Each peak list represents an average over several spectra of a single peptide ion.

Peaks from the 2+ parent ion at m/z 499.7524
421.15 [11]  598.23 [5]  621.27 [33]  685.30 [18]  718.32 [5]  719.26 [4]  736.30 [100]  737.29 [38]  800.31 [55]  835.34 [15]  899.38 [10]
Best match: VVDSLYM[+15.9949]R [0.99]
Formula: C43H71N11O14S
Explained intensity: 30%
Order taken from the database: L5-R8
Assigned peaks: y4 598.23, y5 685.30, y6 800.31, y7 899.38

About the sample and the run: Sample: Zea mays. Frag. method: HCD. The fragment scans are low resolution (about ±0.5 m/z).